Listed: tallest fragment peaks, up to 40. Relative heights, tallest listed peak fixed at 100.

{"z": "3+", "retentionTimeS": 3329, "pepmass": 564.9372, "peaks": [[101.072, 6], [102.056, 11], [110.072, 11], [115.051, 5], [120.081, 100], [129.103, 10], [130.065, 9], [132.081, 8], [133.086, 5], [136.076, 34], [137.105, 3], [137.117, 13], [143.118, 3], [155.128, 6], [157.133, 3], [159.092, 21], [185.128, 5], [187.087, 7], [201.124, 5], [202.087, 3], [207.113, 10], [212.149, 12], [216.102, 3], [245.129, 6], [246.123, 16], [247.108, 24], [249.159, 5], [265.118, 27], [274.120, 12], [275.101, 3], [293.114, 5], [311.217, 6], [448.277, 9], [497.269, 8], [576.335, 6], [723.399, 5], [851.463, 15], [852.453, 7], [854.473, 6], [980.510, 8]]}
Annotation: 101.072 = immonium Q, 102.056 = a1, 110.072 = immonium H, 120.081 = immonium F, 136.076 = immonium Y, 137.117 = y1-H2O, 155.128 = y1, 159.092 = immonium W, 212.149 = y2, 246.123 = int(SW-CO), 265.118 = a2, 274.120 = int(SW), 275.101 = b2-H2O, 293.114 = b2, 311.217 = y3, 448.277 = y4, 576.335 = y5, 723.399 = y6, 851.463 = y8, 980.510 = y9
Peptide call: EYFSWEGAFQHVGK[Label:13C(6)15N(2)]
Est. probability: 99%
Alternatives: -
Modified residues: a heavy SILAC label on K14
Error: +4.4 ppm
Intensity explained: 71%
Residues the ladder does not order: E1-Y2, F3-W5, G7-A8

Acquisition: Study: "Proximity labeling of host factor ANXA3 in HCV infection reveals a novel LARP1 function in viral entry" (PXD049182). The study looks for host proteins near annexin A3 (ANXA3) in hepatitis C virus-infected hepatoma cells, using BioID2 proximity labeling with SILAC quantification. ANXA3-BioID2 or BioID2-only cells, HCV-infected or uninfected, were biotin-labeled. Conditions of this sample: organism: Homo sapiens; hepatitis C virus; strain: Huh7.5; material: cell lysate streptavidin pull-down; extract: biotinylated proteins, streptavidin enrichment, in-gel trypsin digest. Proteins were cut into peptides with trypsin. The mass spectrometer used was Q Exactive, with HCD as the fragmentation method.